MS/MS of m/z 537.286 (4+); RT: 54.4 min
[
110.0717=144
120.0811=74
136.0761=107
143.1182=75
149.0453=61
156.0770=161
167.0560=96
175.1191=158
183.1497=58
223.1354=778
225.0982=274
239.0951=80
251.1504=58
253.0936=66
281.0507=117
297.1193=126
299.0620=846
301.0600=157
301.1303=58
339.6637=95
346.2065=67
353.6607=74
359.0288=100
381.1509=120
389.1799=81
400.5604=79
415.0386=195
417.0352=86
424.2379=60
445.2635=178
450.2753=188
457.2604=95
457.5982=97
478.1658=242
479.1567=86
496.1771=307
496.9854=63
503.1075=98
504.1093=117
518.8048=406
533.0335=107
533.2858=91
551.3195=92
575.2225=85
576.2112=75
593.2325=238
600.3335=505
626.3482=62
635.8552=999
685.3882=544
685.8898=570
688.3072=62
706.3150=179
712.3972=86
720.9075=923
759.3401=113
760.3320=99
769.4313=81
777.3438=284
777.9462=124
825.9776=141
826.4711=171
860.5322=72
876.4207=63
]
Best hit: N(deam)HQDPLAVAYHLIIDNRR (fairly confident, 95%)
Modifications: deamidation on N1 | Formula: C94H148N30O28 | Calculated mass: 2145.1079 Da | Backbone bonds with an ion: 12 of 17 | Source protein: 5'-AMP-activated protein kinase catalytic subunit alpha-1 (PRKAA1, Q13131) | Protein positions: 326-343 | Observed mass: 2145.115 Da | Order not shown by the fragments: N1-H2, L12-D15, N16-R17
Fragment ions: y10²⁺ (635.86), y12²⁺ (720.91), y3²⁺ (223.14), y11²⁺ 13C (685.89), y11²⁺ (685.39), y9²⁺ (600.33), y8²⁺ (518.80), b4 (496.18), a2 (225.10), b4-H2O (478.17), b5 (593.23), y7²⁺ (450.28), b6 (706.32), y3 (445.26), y1 (175.12), imm H (110.07), y14²⁺ (825.98), b5²⁺ (297.12), b3 (381.15), b7-H2O (759.34), imm Y (136.08), precursor-NH3⁴⁺ (533.03), b7-NH3 (760.33), y11³⁺ 13C (457.60), y11³⁺ (457.26), precursor-NH3⁴⁺ 13C (533.29), y12-NH3²⁺ (712.40), b4-NH3 (479.16), b5-H2O (575.22), b7²⁺ (389.18), y6-NH3 (769.43), y9³⁺ (400.56), b5-NH3 (576.21), b6²⁺ (353.66), y8³⁺ (346.21), b2 (253.09), b8 (876.42), b6-H2O (688.31), y10³⁺ (424.24), int YH (301.13), int HL (251.15)

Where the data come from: Origin (species): Homo sapiens. Peptides were produced with trypsin as the protease. Fragmentation = HCD.